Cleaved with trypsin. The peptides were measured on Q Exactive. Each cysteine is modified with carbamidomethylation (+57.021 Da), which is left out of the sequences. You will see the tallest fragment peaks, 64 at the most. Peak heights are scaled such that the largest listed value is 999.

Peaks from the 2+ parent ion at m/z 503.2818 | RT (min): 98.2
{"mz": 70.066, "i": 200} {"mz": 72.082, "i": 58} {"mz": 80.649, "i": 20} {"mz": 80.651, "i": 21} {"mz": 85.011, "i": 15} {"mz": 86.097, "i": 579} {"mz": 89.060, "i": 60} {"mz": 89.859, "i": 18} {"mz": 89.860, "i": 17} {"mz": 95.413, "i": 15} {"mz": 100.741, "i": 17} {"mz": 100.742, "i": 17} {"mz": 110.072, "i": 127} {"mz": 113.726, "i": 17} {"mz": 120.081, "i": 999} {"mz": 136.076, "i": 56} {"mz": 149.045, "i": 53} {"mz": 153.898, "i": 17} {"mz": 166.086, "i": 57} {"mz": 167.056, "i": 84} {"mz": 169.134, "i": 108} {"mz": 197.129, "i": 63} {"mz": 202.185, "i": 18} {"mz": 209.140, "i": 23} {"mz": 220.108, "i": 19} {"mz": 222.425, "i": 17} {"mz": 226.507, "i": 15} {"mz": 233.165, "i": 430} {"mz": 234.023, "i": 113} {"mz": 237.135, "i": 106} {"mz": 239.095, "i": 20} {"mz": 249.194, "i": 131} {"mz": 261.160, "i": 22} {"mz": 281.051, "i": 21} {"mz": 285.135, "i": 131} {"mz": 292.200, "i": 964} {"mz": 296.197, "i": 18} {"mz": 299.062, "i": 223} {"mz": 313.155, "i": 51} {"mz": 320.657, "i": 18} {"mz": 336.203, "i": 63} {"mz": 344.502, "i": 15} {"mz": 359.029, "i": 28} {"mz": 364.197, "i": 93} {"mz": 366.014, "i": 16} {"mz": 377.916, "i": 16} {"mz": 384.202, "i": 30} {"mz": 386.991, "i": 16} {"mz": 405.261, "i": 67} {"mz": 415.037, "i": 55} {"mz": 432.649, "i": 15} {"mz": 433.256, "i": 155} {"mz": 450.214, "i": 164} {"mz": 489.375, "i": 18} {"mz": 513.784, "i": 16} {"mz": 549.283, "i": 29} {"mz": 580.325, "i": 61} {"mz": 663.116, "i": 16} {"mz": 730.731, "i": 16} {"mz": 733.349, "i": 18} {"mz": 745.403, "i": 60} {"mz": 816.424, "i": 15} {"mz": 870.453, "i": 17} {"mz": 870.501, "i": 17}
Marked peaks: {"y1": 166.09, "y2": 313.16, "y3": 450.21, "y4": 549.28, "y6": 745.40, "b2": 261.16, "a2": 233.17, "internal PV-CO": 169.13, "internal PV": 197.13, "internal VH-CO": 209.14, "internal VH": 237.14, "internal HF": 285.14, "internal PVV": 296.20, "internal VVH": 336.20, "internal VHF": 384.20, "internal PVVH": 433.26, "internal PVVHF": 580.33, "P immonium": 70.07, "V immonium": 72.08, "L/I immonium": 86.10, "H immonium": 110.07, "F immonium": 120.08}
Best candidate: LFPVVHFF [55%]